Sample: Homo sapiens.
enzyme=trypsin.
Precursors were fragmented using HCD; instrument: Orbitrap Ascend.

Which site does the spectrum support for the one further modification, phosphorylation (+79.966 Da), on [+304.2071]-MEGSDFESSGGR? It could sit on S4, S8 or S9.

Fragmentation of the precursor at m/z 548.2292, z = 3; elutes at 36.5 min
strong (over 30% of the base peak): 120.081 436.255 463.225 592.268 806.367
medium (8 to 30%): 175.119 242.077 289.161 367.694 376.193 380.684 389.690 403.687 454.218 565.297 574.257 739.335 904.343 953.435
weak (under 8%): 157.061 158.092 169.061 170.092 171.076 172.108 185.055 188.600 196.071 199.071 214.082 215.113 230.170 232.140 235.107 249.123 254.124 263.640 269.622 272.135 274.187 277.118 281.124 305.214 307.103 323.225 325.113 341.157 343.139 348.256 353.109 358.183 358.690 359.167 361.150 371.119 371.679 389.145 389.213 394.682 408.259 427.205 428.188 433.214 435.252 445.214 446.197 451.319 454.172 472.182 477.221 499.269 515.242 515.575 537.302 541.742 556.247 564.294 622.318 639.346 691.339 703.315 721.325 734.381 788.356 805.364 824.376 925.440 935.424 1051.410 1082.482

What is seen for y5 at 463.225, y6 at 592.268 and b5 at 904.343 fits S4 and does not fit S8. With the modification on S4 there is a fit to y4 at 376.193, y5 at 463.225 and y6 at 592.268; with it on S9 there is not. Site = S4; peptide = [+304.2071]-MEGS[+79.9663]DFESSGGR.

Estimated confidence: 0.99
Labelled peaks: [(175.12, "y1"), (232.14, "y2"), (289.16, "y3"), (376.19, "y4"), (188.60, "y4++"), (463.23, "y5"), (592.27, "y6"), (739.34, "y7"), (436.26, "b1"), (565.30, "b2"), (622.32, "b3"), (904.34, "b5"), (1051.41, "b6"), (158.09, "y1-NH3"), (215.11, "y2-NH3"), (272.14, "y3-NH3"), (358.18, "y4-H2O"), (359.17, "y4-NH3"), (445.21, "y5-H2O"), (446.20, "y5-NH3"), (574.26, "y6-H2O"), (721.33, "y7-H2O"), (691.34, "b4-H3PO4"), (806.37, "b5-H3PO4"), (953.44, "b6-H3PO4"), (1082.48, "b7-H3PO4"), (408.26, "a1"), (537.30, "a2"), (515.58, "parent-H3PO4+++"), (249.12, "int(FE-CO)"), (277.12, "int(FE)"), (120.08, "immonium F"), (305.21, "cleaved tag")]